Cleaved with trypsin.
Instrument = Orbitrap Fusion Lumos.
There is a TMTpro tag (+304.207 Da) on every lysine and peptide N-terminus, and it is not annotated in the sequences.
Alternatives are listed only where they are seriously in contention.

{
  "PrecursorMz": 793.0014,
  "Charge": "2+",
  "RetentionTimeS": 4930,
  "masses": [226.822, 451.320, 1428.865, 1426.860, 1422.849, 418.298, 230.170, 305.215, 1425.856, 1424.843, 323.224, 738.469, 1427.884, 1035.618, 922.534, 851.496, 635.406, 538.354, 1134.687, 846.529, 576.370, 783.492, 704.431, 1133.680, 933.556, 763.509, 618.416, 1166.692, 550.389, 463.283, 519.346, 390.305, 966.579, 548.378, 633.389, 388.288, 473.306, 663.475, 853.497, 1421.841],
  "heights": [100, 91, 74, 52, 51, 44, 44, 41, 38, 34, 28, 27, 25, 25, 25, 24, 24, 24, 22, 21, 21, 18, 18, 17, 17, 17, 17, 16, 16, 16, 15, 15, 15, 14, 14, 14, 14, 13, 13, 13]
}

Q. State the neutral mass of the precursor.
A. 1583.988 Da. Working: subtract the proton mass 1.00728 from the m/z, then multiply by 2.

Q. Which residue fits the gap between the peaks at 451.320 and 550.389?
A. The step is 99.069; valine (V) has residue mass 99.068 and matches it.

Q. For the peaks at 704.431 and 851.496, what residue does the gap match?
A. Spacing 147.065 -> phenylalanine (F), residue mass 147.068.

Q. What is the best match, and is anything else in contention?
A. SAIGAFALVK [0.99]

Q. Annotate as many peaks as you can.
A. 451.320 y1+ | 550.389 y2+ | 663.475 y3+ | 463.283 b2+ | 576.370 b3+ | 633.389 b4+ | 704.431 b5+ | 851.496 b6+ | 922.534 b7+ | 1035.618 b8+ | 1134.687 b9+ | 548.378 a3+ | 305.215 cleaved tag

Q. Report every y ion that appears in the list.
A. y1, y2 and y3.

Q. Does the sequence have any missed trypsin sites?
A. No.

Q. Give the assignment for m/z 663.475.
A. Ion: y3+. m/z: 663.475. Corresponds to the last 3 residues (LVK), charge 1+.